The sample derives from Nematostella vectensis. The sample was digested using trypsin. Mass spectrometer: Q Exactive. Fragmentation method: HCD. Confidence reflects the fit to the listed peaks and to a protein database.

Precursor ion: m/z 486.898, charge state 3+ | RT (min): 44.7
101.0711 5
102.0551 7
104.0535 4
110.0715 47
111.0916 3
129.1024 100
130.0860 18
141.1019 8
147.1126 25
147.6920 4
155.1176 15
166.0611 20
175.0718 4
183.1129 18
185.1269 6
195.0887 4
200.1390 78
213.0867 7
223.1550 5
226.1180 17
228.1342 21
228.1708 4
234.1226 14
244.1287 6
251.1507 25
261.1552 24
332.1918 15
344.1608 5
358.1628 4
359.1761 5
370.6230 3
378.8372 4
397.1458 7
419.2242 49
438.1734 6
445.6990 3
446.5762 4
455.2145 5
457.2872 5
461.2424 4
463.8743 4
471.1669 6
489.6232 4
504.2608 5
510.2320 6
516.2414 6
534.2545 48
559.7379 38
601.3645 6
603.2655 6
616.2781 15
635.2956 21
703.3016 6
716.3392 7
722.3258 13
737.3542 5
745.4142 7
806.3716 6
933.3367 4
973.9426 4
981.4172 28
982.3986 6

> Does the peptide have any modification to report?
No modifications to list.

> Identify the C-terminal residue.
K (lysine).

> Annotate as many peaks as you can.
y1 = 147.11; y2 = 261.16; y3 = 332.19; y4 = 419.22; y5 = 534.25; y6 = 635.30; y7 = 722.33; y10 = 981.42; y11²⁺ = 559.74; y12²⁺ = 616.28; b2 = 228.13; b7 = 737.35; y1-H2O = 129.10; y1-NH3 = 130.09; y2-NH3 = 244.13; y5-H2O = 516.24; b4-NH3 = 461.24; b8-H2O = 806.37; a2 = 200.14; HG internal = 195.09; IH-CO internal = 223.16; IH internal = 251.15; HGSD internal = 397.15; imm H = 110.07

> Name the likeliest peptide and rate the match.
#1 NIIHGSDSTDSANK [99%]

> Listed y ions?
y1, y2, y3, y4, y5, y6, y7, y10, y11 and y12.

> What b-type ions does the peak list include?
b2 and b7.

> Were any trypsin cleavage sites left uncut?
None present.